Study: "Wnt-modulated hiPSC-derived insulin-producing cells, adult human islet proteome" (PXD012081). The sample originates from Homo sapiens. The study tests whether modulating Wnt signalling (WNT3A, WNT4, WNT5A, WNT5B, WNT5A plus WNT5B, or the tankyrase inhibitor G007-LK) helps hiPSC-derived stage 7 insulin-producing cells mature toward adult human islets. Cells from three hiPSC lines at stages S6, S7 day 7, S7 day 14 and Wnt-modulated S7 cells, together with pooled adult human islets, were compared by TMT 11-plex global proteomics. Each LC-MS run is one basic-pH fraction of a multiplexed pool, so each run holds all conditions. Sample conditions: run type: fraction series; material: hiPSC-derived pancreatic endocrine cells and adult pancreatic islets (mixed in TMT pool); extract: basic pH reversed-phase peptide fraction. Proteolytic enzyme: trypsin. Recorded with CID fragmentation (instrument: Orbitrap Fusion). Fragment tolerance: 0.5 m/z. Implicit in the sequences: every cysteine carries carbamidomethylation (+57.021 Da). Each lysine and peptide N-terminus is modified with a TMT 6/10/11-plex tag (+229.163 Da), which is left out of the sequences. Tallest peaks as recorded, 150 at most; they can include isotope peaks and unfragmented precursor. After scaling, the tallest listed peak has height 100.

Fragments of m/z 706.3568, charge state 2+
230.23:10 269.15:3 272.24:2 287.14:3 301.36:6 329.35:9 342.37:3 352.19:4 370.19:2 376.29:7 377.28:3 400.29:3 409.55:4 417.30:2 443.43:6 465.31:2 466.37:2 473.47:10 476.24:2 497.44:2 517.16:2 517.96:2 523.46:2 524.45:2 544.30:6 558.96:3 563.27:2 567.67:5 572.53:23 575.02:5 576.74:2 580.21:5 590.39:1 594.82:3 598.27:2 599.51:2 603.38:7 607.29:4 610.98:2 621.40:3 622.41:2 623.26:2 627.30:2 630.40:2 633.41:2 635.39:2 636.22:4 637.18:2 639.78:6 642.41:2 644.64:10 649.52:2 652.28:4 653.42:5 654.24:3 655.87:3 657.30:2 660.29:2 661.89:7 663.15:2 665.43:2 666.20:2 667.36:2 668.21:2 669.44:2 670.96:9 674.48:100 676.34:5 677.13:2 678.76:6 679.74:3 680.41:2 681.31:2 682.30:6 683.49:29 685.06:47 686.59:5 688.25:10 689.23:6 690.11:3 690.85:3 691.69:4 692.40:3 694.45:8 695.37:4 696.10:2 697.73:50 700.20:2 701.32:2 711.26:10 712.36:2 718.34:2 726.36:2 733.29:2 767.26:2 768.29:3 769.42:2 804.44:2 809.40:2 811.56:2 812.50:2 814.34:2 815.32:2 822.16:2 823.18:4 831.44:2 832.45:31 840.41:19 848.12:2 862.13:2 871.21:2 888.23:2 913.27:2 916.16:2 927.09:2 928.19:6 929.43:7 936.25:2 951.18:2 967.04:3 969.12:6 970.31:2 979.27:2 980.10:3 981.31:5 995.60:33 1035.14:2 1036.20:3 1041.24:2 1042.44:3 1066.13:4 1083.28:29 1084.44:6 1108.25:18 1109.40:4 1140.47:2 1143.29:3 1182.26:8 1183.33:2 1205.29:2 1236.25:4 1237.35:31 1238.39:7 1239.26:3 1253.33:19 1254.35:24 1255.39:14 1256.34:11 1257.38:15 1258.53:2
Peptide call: VNEEMYIER [confident, 99%]
PTMs: only the fixed ones
Elemental formula: C58[13C]4H99N14[15N]O20S
Error: -1.8 ppm
Share of listed intensity explained: 33%
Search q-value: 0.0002
Protein: Calcium-dependent secretion activator 1 (CADPS, Q9ULU8)
Position in protein: 1248-1256
Residues the ladder does not order: I7-E8
Peak annotations: 417.30 = y3, 711.26 = y5, 840.41 = y6, 1083.28 = y8, 329.35 = b1, 443.43 = b2, 572.53 = b3, 832.45 = b5, 995.60 = b6, 1237.35 = b8, 287.14 = y2-NH3, 563.27 = y4-NH3, 694.45 = y5-NH3, 683.49 = b4-H2O, 544.30 = a3, 697.73 = precursor-H2O++, 695.37 = y5-NH3 13C, 712.36 = y5 13C, 1084.44 = y8 13C, 1238.39 = b8 13C